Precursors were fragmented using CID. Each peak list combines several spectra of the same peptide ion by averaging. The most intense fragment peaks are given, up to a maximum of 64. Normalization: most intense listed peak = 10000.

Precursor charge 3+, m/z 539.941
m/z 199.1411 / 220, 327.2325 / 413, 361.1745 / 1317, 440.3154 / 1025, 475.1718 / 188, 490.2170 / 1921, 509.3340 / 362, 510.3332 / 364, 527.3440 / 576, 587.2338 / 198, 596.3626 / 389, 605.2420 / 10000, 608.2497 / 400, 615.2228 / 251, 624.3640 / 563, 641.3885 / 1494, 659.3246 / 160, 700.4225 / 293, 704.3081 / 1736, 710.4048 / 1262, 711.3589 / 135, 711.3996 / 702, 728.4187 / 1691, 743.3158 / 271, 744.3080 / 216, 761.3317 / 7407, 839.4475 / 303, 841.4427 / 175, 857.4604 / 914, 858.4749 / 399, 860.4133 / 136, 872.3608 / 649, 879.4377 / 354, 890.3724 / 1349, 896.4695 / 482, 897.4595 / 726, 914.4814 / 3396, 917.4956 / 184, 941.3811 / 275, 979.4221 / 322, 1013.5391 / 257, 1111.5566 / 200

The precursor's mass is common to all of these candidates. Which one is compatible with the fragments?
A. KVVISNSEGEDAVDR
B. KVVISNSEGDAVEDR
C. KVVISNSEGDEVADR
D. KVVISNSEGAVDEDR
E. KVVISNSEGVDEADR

E
Matched b and y ions stand at 10 for A, 10 for B, 11 for C, 10 for D and 14 for E.

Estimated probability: 0.99
Annotated peaks:
* 605.24 = y5
* 761.33 = y7
* 914.48 = b9
* 490.22 = y4
* 704.31 = y6
* 728.42 = b7
* 641.39 = b6
* 890.37 = y8
* 361.17 = y3
* 710.40 = b7-H2O
* 440.32 = b4
* 857.46 = b8
* 897.46 = b9-NH3
* 711.40 = b7-NH3
* 872.36 = y8-H2O
* 527.34 = b5
* 624.36 = b6-NH3
* 896.47 = b9-H2O
* 327.23 = b3
* 858.47 = b8 isotope
* 509.33 = b5-H2O
* 839.45 = b8-H2O
* 700.42 = a7
* 743.32 = y7-H2O
* 1013.54 = b10
* 199.14 = internal VV
* 744.31 = y7-NH3
* 1111.56 = b11-NH3
* 587.23 = y5-H2O